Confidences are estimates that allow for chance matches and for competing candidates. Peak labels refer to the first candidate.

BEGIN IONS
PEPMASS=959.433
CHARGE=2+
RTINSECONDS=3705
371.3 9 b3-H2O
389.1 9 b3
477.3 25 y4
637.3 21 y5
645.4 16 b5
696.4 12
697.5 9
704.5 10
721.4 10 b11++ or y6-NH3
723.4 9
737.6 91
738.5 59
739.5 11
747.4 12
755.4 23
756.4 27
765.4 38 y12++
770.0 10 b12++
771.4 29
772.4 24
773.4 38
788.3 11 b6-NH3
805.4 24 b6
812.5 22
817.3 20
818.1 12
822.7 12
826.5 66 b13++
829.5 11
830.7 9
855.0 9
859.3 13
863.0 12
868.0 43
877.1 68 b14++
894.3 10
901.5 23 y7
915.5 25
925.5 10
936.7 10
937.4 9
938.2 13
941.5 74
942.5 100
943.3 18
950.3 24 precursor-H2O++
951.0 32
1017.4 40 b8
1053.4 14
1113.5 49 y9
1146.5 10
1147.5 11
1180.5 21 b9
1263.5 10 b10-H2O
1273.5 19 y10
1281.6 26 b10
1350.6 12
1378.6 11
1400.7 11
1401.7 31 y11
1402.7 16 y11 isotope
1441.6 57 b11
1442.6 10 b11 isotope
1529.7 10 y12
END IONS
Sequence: C[+57.0215]IDKKC[+57.0215]PDYTC[+57.0215]PITF, probability 99%
Modified residues: carbamidomethylation on C1, carbamidomethylation on C6 and carbamidomethylation on C11
Molecular formula: C83H128N20O26S3
Matched intensity: 42%
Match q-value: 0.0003
Protein: Collagen alpha-1(VI) chain (COL6A1, P12109)
Residues: 810-824
Protein's organism: Homo sapiens
Observed mass: 1916.851 Da

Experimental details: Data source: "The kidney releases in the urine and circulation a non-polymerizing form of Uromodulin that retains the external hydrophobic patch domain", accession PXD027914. The sample analysed here came from Homo sapiens. Sample conditions: method: Orbitrap Fusion Lumos, chymotrypsin digest, CID. Protease for the digest: chymotrypsin. Fragmentation: CID. Fragments were measured at unit resolution, so match them within 0.5 m/z.